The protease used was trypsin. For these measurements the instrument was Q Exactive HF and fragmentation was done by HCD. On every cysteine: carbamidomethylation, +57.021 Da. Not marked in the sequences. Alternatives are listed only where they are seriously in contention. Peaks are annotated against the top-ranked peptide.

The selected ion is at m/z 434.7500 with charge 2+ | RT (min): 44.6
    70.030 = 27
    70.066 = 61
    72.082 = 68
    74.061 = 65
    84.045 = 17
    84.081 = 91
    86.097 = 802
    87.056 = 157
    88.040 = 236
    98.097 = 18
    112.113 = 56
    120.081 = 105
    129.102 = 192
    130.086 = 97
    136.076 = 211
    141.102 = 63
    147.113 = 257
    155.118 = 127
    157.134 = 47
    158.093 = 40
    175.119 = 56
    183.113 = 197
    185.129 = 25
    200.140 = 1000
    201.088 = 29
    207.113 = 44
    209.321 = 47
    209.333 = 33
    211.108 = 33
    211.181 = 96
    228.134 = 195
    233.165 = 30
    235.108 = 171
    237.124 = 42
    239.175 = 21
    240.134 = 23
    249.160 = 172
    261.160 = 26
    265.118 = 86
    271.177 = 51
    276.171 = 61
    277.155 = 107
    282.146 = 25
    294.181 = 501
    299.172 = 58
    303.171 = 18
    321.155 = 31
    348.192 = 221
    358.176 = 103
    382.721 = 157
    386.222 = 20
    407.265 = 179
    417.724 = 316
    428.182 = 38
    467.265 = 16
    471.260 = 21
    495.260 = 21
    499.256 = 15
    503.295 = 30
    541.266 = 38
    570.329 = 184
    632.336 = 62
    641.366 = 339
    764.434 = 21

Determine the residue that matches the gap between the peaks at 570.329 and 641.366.
The gap amounts to 71.037; the matching residue is alanine (A) at residue mass 71.037.

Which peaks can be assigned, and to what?
200.140 is a2, 86.097 is Imm-L/I, 294.181 is y2, 641.366 is y5, 147.113 is y1, 348.192 is LAY internal, 136.076 is Imm-Y, 228.134 is b2, 129.102 is y1-18, 570.329 is y4, 407.265 is y3, 235.108 is AY internal, 87.056 is a1, 277.155 is y2-17, 120.081 is Imm-F, 130.086 is y1-17, 84.081 is Imm-K-17, 276.171 is y2-18, 299.172 is b3, 271.177 is a3, 157.134 is LA-28 internal, 207.113 is AY-28 internal, 211.108 is b2-17, 233.165 is LF-28 internal, 261.160 is LF internal, 185.129 is LA internal, 282.146 is b3-17, 495.260 is AYLF internal

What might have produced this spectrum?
{"NLAYLFK": 0.98}

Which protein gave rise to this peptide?
Glyceraldehyde-3-phosphate dehydrogenase 1 (gap1, P49433), residues 39 to 45.

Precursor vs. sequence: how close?
We calculate m/z 434.7500, so the error is 0.0 ppm.